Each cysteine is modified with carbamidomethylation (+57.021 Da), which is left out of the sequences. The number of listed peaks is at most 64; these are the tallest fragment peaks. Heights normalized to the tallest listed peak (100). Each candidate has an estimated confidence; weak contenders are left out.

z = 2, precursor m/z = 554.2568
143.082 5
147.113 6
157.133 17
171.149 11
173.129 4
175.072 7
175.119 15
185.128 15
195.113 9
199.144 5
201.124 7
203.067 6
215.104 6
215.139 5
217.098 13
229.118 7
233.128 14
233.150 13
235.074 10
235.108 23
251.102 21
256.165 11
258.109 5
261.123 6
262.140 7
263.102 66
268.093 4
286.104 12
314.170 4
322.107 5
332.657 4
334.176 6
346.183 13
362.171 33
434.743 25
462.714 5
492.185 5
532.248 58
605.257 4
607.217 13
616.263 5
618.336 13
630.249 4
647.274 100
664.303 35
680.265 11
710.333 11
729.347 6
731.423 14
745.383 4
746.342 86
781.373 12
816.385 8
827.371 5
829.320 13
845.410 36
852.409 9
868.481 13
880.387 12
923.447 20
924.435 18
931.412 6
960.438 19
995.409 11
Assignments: 175.119 y1; 346.183 y3; 532.248 y5; 647.274 y6; 746.342 y7; 845.410 y8; 960.438 y9; 263.102 b2; 362.171 b3; 630.249 y6-NH3; 235.108 a2; 334.176 a3; 171.149 internal VV-CO; 199.144 internal VV; 215.104 internal DV; 314.170 internal DVV
Ranking:
1) FDVVDGEGNR (confidence 99%)
Modifications: none
Monoisotopic mass: 1106.4993 Da
Bonds covered: 7 of 9
Organism: Homo sapiens
Precursor neutral mass: 1106.499 Da
Residues the ladder does not order: G6-E7, G8-N9

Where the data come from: Sampled organism(s): Homo sapiens. Sample conditions: strain: HEK293T; material: virus-like particles; genotype: GAG-FADD bait. Protein digestion was performed with trypsin. Fragment ions were generated by HCD.